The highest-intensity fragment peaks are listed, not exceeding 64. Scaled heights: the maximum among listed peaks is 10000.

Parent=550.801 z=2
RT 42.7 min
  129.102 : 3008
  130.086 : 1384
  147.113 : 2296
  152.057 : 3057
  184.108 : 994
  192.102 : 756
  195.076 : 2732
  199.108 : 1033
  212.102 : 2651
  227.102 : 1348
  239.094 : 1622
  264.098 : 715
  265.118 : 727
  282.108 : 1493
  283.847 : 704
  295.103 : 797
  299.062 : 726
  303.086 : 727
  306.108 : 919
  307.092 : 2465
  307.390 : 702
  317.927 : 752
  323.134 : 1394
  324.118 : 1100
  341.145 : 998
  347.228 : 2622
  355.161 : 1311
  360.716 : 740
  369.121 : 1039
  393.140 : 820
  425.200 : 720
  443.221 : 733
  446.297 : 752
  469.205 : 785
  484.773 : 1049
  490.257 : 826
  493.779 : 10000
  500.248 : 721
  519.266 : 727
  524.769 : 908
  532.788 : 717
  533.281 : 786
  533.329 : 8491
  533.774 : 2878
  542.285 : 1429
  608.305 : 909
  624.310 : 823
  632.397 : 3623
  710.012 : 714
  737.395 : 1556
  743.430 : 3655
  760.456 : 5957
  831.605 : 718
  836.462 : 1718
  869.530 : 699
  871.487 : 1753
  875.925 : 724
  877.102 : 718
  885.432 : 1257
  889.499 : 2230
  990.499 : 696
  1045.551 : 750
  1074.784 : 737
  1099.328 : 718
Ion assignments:
m/z 147.113: y1
m/z 347.228: y3
m/z 446.297: y4
m/z 533.329: y5
m/z 632.397: y6
m/z 760.456: y7
m/z 889.499: y8
m/z 493.779: y9++
m/z 212.102: b2
m/z 341.145: b3
m/z 469.205: b4
m/z 129.102: y1-H2O
m/z 130.086: y1-NH3
m/z 743.430: y7-NH3
m/z 871.487: y8-H2O
m/z 484.773: y9-H2O++
m/z 195.076: b2-NH3
m/z 323.134: b3-H2O
m/z 324.118: b3-NH3
m/z 184.108: a2
m/z 542.285: prec-NH3++
m/z 199.108: internal PE-CO
m/z 227.102: internal PE
m/z 355.161: internal PEQ
Rank 1: NPEQVSVTVK
Reliability: 99%
Intensity explained: 61% | Backbone bonds with an ion: 8 of 9 | Protein match: Clathrin heavy chain (CHLRE_02g101400v5, A0A2K3E2B8) | Observed mass: 1099.587 Da | Stretches of unproven order: T8-V9

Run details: The biological material was derived from Chlamydomonas reinhardtii. Recorded for this sample: material: soluble secretome of mating gametes; extract: SDS-PAGE gel slice, tryptic digest. Proteins were subjected to digestion with trypsin. Data acquired on Orbitrap Fusion.